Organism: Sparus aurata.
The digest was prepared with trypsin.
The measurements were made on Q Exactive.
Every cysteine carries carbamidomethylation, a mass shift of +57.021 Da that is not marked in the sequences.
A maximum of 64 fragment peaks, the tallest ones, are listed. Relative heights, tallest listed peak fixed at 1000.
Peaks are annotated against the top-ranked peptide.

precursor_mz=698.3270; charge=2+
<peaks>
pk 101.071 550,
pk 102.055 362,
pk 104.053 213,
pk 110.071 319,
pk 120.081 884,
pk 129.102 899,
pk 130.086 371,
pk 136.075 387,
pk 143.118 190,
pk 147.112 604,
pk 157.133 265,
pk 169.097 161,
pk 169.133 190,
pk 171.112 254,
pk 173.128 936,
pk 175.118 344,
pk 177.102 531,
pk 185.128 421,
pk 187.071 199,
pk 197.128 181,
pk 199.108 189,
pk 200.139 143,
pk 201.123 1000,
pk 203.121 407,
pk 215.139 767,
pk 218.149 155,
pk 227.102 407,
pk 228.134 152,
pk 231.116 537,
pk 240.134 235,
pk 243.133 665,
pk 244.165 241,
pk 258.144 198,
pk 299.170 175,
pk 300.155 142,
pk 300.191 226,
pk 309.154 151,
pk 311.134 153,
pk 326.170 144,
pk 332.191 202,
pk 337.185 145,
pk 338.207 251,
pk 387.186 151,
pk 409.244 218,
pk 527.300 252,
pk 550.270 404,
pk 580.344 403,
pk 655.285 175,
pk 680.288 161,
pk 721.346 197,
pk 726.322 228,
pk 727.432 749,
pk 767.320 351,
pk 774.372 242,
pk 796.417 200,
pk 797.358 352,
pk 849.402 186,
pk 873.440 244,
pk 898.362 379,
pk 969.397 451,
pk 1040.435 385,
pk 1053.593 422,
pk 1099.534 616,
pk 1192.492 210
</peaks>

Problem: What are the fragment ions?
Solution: 129.102 = y1-18, 215.139 = a2, 243.133 = b2, 147.112 = y1, 969.397 = y9, 1040.435 = y10, 898.362 = y8, 130.086 = y1-17, 102.055 = a1, 767.320 = y7, 338.207 = b3-18, 409.244 = b4-18, 104.053 = imm(M), 258.144 = y2-18, 680.288 = y6, 387.186 = y3-18

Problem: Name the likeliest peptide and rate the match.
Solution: ELLAAMSSGMEEK 0.99

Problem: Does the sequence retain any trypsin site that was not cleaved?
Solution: It has none.

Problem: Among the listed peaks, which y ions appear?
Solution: y1, y6, y7, y8, y9 and y10.